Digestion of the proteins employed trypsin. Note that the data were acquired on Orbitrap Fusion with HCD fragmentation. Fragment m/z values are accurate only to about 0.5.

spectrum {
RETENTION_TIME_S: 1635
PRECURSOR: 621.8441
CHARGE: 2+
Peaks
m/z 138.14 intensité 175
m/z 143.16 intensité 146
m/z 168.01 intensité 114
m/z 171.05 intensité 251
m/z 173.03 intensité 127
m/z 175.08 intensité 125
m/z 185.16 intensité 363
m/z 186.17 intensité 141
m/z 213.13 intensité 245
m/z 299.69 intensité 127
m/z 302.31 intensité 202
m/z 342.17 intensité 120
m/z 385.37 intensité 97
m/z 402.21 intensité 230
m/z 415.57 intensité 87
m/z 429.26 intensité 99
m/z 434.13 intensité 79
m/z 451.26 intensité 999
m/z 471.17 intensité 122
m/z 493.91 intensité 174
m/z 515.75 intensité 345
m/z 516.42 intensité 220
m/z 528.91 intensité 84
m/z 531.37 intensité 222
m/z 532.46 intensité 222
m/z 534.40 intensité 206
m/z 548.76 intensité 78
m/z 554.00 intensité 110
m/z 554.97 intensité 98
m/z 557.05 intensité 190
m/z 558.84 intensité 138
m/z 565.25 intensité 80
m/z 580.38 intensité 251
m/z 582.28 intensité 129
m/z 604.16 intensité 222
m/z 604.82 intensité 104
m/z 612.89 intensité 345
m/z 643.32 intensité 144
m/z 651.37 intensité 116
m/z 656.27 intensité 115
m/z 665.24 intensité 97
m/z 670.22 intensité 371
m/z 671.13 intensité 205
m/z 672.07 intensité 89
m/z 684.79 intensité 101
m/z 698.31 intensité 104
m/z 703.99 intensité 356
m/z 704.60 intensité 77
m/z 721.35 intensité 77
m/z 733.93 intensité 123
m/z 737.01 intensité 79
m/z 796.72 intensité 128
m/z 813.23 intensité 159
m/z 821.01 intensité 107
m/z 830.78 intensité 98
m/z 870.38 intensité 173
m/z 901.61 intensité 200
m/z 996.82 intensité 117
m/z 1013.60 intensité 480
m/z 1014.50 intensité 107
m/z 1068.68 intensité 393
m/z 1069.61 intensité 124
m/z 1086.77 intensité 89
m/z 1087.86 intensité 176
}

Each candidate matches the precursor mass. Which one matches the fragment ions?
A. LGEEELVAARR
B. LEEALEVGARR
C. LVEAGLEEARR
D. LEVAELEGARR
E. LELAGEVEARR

C

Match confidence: 0.99
Labelled peaks: 175.08 -> y1+ | 402.21 -> y3+ | 531.37 -> y4+ | 901.61 -> y8+ | 451.26 -> y8++ | 515.75 -> y9++ | 213.13 -> b2+ | 342.17 -> b3+ | 1068.68 -> b10+ | 1013.60 -> y9-NH3+ | 185.16 -> a2+ | 385.37 -> a4+ or y3-NH3+ | 565.25 -> b6-H2O+ or y10++ | 612.89 -> precursor-H2O++ | 1014.50 -> y9-NH3+ iso1 | 1069.61 -> b10+ iso1